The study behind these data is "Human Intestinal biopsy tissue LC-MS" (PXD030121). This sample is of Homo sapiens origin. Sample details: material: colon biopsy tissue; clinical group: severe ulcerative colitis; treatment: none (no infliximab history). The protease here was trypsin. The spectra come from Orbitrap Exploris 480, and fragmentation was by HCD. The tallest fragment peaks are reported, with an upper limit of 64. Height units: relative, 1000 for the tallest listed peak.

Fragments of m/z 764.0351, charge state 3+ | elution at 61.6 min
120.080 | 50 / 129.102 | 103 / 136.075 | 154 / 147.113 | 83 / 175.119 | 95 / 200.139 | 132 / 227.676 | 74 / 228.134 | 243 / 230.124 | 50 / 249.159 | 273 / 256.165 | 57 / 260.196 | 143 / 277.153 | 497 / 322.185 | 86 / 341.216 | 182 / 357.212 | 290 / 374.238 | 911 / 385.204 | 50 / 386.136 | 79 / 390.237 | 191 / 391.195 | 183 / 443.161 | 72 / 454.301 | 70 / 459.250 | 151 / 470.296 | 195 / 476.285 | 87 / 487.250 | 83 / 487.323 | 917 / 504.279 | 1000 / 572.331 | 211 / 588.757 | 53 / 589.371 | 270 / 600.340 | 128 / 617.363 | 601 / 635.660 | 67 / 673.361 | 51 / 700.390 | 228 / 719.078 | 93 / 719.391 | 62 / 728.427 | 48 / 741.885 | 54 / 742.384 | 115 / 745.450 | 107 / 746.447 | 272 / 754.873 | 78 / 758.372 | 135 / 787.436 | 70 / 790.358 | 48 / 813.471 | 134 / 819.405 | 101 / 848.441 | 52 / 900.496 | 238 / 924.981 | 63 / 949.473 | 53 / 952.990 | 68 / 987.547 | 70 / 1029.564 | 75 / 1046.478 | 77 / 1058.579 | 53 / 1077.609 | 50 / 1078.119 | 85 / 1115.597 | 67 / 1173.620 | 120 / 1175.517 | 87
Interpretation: C(pyrocam)ELGPLHQQESQSLQLHFR
Confidence in the match: more likely than not, 70%
Other contenders: none
Precursor neutral mass: 2289.083 Da
Fragment assignments:
mz,ion
120.080,F immonium
175.119,y(1)
230.124,y(3)++
322.185,y(2)
386.136,b(3)
443.161,b(4)
459.250,y(3)
572.331,y(4)
635.660,y(16)+++
673.361,y(17)+++
700.390,y(5)
741.885,y(12)-H2O++
758.372,parent-NH3+++
790.358,b(7)
813.471,y(6)
819.405,y(13)++
900.496,y(7)
952.990,y(16)++
1046.478,b(9)
1115.597,y(9)
1175.517,b(10)